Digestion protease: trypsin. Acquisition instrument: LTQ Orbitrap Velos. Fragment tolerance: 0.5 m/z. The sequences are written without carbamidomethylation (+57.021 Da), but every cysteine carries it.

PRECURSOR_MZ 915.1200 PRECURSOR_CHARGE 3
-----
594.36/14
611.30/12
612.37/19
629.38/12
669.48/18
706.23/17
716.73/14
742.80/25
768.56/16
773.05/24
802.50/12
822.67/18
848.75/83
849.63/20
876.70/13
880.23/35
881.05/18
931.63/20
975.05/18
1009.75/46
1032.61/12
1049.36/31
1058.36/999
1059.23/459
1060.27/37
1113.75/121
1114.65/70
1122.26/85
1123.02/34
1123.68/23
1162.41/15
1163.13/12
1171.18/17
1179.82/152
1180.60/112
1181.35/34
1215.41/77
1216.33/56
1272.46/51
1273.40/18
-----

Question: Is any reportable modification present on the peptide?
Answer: No modifications to list.

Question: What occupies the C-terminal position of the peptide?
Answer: Arginine (R)

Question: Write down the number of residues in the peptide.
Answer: It has 24 residues.

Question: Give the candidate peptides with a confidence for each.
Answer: SINADQPCVDVISQALTYVQTQHR
Confidence: confident, 99%

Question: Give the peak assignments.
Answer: 773.05 = y13++ | 848.75 = y22+++ | 931.63 = y7 | 1009.75 = y17++ | 1058.36 = y18++ | 1122.26 = y19++ | 1179.82 = y20++ | 1215.41 = y21++ | 1272.46 = y22++

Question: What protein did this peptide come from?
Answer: Adenylate kinase 8 (AK8, A0A8V1AJZ1), residues 236 to 259.

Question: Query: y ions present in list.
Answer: y7, y13, y17, y18, y19, y20, y21 and y22.

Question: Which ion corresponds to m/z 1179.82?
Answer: m/z 1179.82 corresponds to y20++, i.e. the last 20 residues (DQPCVDVISQALTYVQTQHR), charge 2+.